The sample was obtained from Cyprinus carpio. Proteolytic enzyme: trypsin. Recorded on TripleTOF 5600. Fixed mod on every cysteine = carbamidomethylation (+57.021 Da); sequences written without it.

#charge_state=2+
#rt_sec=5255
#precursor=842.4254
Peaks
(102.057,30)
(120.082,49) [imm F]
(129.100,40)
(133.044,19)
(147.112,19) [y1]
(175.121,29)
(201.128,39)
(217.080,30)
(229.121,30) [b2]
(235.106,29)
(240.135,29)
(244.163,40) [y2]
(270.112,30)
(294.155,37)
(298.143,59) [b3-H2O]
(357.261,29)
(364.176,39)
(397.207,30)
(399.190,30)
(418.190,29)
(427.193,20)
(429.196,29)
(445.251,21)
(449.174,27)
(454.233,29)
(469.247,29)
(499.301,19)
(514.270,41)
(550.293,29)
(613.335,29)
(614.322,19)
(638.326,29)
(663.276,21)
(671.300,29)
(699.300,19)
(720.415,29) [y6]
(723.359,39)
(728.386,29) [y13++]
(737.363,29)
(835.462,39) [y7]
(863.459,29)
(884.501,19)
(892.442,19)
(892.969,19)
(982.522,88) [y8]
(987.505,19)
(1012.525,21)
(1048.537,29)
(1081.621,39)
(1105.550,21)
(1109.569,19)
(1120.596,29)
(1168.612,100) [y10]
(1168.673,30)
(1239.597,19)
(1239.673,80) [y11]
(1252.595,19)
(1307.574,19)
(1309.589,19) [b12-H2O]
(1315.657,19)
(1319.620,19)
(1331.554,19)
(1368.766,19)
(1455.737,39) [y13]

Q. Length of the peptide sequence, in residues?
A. Residue count: 15.

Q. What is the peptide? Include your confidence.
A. DISEASVFDSYILPK, probability 99%

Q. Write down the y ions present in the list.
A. y1, y2, y6, y7, y8, y10, y11 and y13.

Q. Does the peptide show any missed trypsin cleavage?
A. None present.

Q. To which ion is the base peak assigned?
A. m/z 1168.612 = y10; the last 10 residues (SVFDSYILPK), charge 1+.

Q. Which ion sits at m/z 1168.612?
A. Peak at m/z 1168.612, assigned y10: the last 10 residues (SVFDSYILPK), charge 1+.